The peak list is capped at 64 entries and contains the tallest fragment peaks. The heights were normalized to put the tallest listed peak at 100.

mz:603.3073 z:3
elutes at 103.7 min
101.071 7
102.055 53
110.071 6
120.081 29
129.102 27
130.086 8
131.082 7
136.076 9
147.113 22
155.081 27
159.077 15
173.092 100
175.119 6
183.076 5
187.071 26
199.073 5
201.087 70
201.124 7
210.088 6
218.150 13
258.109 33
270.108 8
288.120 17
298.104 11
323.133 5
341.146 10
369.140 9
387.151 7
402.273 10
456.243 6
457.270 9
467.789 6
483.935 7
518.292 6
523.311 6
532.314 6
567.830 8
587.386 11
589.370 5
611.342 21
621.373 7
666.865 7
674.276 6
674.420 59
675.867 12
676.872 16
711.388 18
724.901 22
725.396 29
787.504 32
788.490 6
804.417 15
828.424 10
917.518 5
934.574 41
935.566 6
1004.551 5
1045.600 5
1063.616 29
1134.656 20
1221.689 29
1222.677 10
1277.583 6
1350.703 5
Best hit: AEGEAESAEFISK[+57.0215]ALAK (prob. 90%)
Molecular formula: C78H126N20O29 | Monoisotopic mass: 1806.9000 Da | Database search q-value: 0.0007 | Protein match: Prohibitin-1 (PHB1, P40961) | Protein positions: 216-232 | Organism: Saccharomyces cerevisiae | Observed mass: 1806.900 Da
Interpreted peaks:
| m/z | ion |
|---|---|
| 147.113 | y1 |
| 218.150 | y2 |
| 402.273 | y4 |
| 587.386 | y5 |
| 674.420 | y6 |
| 787.504 | y7 |
| 934.574 | y8 |
| 467.789 | y8++ |
| 1063.616 | y9 |
| 532.314 | y9++ |
| 1134.656 | y10 |
| 567.830 | y10++ |
| 1221.689 | y11 |
| 611.342 | y11++ |
| 675.867 | y12++ |
| 711.388 | y13++ |
| 804.417 | y15++ |
| 201.087 | b2 |
| 258.109 | b3 |
| 387.151 | b4 |
| 129.102 | y1-H2O |
| 130.086 | y1-NH3 |
| 201.124 | y2-NH3 |
| 1045.600 | y9-H2O |
| 523.311 | y9-H2O++ |
| 666.865 | y12-H2O++ |
| 183.076 | b2-H2O |
| 369.140 | b4-H2O |
| 173.092 | a2 |
| 131.082 | internal SA-CO |
| 159.077 | internal SA |
| 187.071 | internal EG |
| 270.108 | internal AES-H2O |
| 288.120 | internal AES |
| 102.055 | Imm-E |
| 120.081 | Imm-F |

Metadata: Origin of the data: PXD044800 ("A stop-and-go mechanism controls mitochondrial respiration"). Material from Saccharomyces cerevisiae was analysed. Proteolysis was carried out with trypsin. Mass spectrometer: Orbitrap Exploris 480.